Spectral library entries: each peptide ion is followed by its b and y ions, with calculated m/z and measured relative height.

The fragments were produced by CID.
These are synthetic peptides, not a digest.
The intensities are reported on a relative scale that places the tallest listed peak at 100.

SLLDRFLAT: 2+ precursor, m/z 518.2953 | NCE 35
191.1026 22 y2
201.1234 20 b2
304.1818 3 y5^2
304.1867 3 y3
314.2074 7 b3
361.6952 1 y6^2
366.7056 1 b6^2
418.2372 24 y7^2
423.2476 9 b7^2
429.2344 4 b4
451.2551 5 y4
458.7662 99 b8^2
474.7793 2 y8^2
585.3355 10 b5
607.3562 5 y5
722.3832 22 y6
732.4039 14 b6
835.4672 55 y7
845.4880 100 b7
916.5251 75 b8
948.5513 1 y8

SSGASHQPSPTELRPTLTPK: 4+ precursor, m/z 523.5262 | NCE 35
147.1128 1 y1
173.1103 1 y3^2
175.0713 3 b2
232.0928 1 b3
244.1656 1 y2
264.1141 1 b6^2
271.5045 1 y7^3
280.1761 1 y5^2
303.1299 1 b4
309.1992 1 y8^3
328.1433 1 b7^2
345.2133 1 y3
352.2133 1 y9^3
376.6697 1 b8^2
385.8959 1 y10^3
390.1619 1 b5
418.2468 2 y11^3
420.1858 5 b9^2
447.2575 1 y12^3
458.2973 1 y4
463.2951 5 y8^2
479.6084 5 y13^3
511.5866 3 b15^3
527.8164 1 y9^2
545.2692 1 b16^3
559.3450 1 y5
567.9810 2 y15^3
578.3402 1 y10^2
582.9638 1 b17^3
583.7573 1 b12^2
596.9916 10 y16^3
620.6707 5 y17^3
626.8666 13 y11^2
639.6778 1 y18^3
640.2993 100 b13^2
648.9973 1 b19^3
655.2794 2 b7
656.3978 1 y6
668.6885 8 y19^3
670.3826 1 y12^2
718.9090 13 y13^2
752.3322 1 b8
766.8762 1 b15^2
782.9383 1 y14^2
812.4988 1 y7
817.4001 1 b16^2
839.3642 1 b9
851.4678 1 y15^2
924.4659 1 b18^2
925.5829 1 y8
930.5023 1 y17^2
936.4170 1 b10
972.9923 1 b19^2

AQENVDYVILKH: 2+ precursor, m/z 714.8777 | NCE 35
200.1030 1 b2
284.1717 19 y2
329.1456 14 b3
386.7394 1 y6^2
397.2558 30 y3
443.1885 11 b4
444.2529 3 y7^2
510.3398 42 y4
542.2569 39 b5
550.8086 14 y9^2
609.4083 27 y5
615.3299 41 y10^2
637.3430 1 b11^2
657.2839 38 b6
679.3591 11 y11^2
772.4716 83 y6
820.3472 10 b7
887.4985 100 y7
919.4156 26 b8
986.5670 29 y8
1032.4996 28 b9
1100.6099 45 y9
1145.5837 29 b10
1229.6525 60 y10
1273.6787 17 b11
1357.7111 1 y11

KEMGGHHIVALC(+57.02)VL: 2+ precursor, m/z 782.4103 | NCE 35
231.1703 1 y2
258.1448 1 b2
389.1767 1 b7^2
389.1853 1 b3
391.2010 5 y3
446.2068 1 b4
495.2529 1 b9^2
503.2282 1 b5
504.2850 2 y4
530.7715 3 b10^2
531.2999 3 y9^2
575.3221 3 y5
587.3135 9 b11^2
588.3214 1 y11^2
640.2872 5 b6
667.3288 43 b12^2
674.3906 4 y6
716.8630 100 b13^2
718.3629 6 y13^2
777.3461 1 b7
787.4746 1 y7
890.4301 14 b8
924.5335 5 y8
989.4985 21 b9
1060.5356 11 b10
1061.5924 5 y9
1118.6139 1 y10
1173.6198 20 b11
1175.6354 2 y11
1306.6759 2 y12
1333.6504 1 b12
1432.7188 1 b13
1435.7185 1 y13

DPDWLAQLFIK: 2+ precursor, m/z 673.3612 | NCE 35
213.0870 3 b2
260.1969 6 y2
328.1139 20 b3
360.2262 1 y6^2
407.2653 18 y3
509.8078 1 y8^2
514.1932 38 b4
520.3494 22 y4
567.3213 2 y9^2
615.8477 9 y10^2
627.2773 58 b5
648.4079 24 y5
698.3144 19 b6
719.4450 93 y6
826.3730 14 b7
832.5291 100 y7
939.4570 22 b8
1018.6084 26 y8
1086.5255 17 b9
1133.6354 9 y9
1199.6095 22 b10

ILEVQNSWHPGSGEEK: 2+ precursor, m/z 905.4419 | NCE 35
276.1554 1 y2
356.2180 4 b3
405.1980 1 y3
420.6960 1 y8^2
455.2864 2 b4
462.2195 2 y4
549.2515 3 y5
554.2827 1 b9^2
557.2516 2 y10^2
583.3450 2 b5
606.2729 7 y6
614.2731 1 y11^2
631.3198 1 b11^2
678.3024 2 y12^2
697.3879 2 b6
703.3257 100 y7
703.3466 100 b13^2
727.8366 17 y13^2
767.8679 2 b14^2
784.4199 2 b7
792.3578 14 y14^2
832.3892 3 b15^2
840.3846 22 y8
848.8999 6 y15^2
970.4993 3 b8
1026.4640 9 y9
1107.5582 62 b9
1113.4960 16 y10
1204.6110 7 b10
1227.5389 19 y11
1261.6324 2 b11
1348.6644 3 b12
1355.5974 8 y12
1405.6859 1 b13
1454.6659 5 y13
1534.7285 9 b14
1583.7085 3 y14
1663.7711 3 b15

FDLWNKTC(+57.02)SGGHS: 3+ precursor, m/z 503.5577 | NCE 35
179.0795 1 y4^2
222.5955 1 y5^2
243.1088 1 y2
263.1026 17 b2
300.1302 2 y3
302.6108 2 y6^2
353.1347 2 y7^2
357.1517 3 y4
376.1867 9 b3
417.1822 7 y8^2
444.1837 13 y5
453.2294 4 b7^2
474.2036 31 y9^2
533.2448 2 b8^2
562.2660 5 b4
567.2433 75 y10^2
576.7607 1 b9^2
604.2144 7 y6
605.2715 2 b10^2
623.7853 100 y11^2
676.3090 1 b5
681.2988 22 y12^2
702.3117 3 b12^2
705.2621 3 y7
804.4039 1 b6
833.3571 1 y8
905.4516 1 b7
947.4000 1 y9
1065.4822 1 b8
1133.4792 1 y10

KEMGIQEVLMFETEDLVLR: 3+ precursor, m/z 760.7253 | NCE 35
258.1448 5 b2
288.2030 24 y2
308.1949 3 y5^2
344.1783 1 b6^2
387.2714 29 y3
389.1853 1 b3
408.6996 8 b7^2
423.2400 4 y7^2
446.2068 2 b4
458.2339 10 b8^2
487.7613 8 y8^2
500.3555 22 y4
514.7759 13 b9^2
559.2908 18 b5
561.2955 9 y9^2
580.2961 21 b10^2
615.3824 29 y5
626.8157 10 y10^2
653.8303 22 b11^2
683.3578 17 y11^2
687.3494 27 b6
718.3516 47 b12^2
732.8920 100 y12^2
744.4250 90 y6
768.8755 11 b13^2
797.4133 8 y13^2
816.3920 10 b7
845.4727 49 y7
861.4426 14 y14^2
890.9102 32 b15^2
915.4604 34 b8
917.9846 17 y15^2
946.4953 10 y16^2
947.4523 71 b16^2
974.5153 29 y8
996.9865 52 b17^2
1012.0156 5 y17^2
1028.5444 15 b9
1053.5286 76 b18^2
1076.5369 9 y18^2
1121.5837 19 y9
1159.5850 18 b10
1252.6241 6 y10
1306.6534 6 b11
1365.7083 2 y11
1435.6960 1 b12

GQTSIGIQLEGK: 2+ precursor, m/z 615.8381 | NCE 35
186.0873 5 b2
204.1343 7 y2
287.1350 8 b3
333.1768 9 y3
374.1670 3 b4
429.2582 1 y8^2
446.2609 13 y4
472.7742 1 y9^2
487.2511 20 b5
523.2980 9 y10^2
544.2725 4 b6
574.3195 27 y5
587.3273 3 y11^2
657.3566 9 b7
687.4036 14 y6
744.4250 100 y7
785.4152 6 b8
857.5091 19 y8
898.4993 8 b9
944.5411 29 y9
1027.5419 21 b10
1045.5887 39 y10
1084.5634 3 b11